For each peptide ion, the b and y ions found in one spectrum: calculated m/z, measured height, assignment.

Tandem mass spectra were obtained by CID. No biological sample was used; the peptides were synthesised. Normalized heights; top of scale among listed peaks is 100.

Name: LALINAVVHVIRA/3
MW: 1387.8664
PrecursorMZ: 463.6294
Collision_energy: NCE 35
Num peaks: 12
185.128 12 b2
298.213 8 b3
347.722 1 y6(2+)
359.240 1 y3
411.297 4 b4
432.774 4 y8(2+)
489.796 31 y9(2+)
546.338 29 y10(2+)
595.367 2 y5
602.880 100 y11(2+)
638.398 16 y12(2+)
694.436 2 y6

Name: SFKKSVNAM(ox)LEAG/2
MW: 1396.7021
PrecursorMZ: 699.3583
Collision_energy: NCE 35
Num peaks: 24
235.108 4 b2
276.119 3 y3
363.203 3 b3
389.203 4 y4
491.298 10 b4
505.260 5 b9(2+)
536.238 10 y5
561.802 16 b10(2+)
578.330 10 b5
582.308 23 y11(2+)
607.276 12 y6
626.324 100 b11(2+)
655.842 5 y12(2+)
661.842 93 b12(2+)
677.398 33 b6
721.319 3 y7
791.441 18 b7
820.387 7 y8
862.478 19 b8
907.419 6 y9
1009.514 15 b9
1035.514 12 y10
1122.598 14 b10
1163.609 4 y11

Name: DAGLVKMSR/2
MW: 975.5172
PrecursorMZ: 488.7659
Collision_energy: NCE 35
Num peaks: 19
175.119 3 y1
187.071 9 b2
244.093 35 b3
261.147 1 y4(2+)
262.151 5 y2
310.681 5 y5(2+)
357.177 28 b4
358.194 5 b7(2+)
367.223 8 y6(2+)
393.191 28 y3
395.734 60 y7(2+)
431.252 100 y8(2+)
456.245 11 b5
521.286 71 y4
620.355 74 y5
715.381 4 b7
733.439 7 y6
790.460 12 y7
802.413 2 b8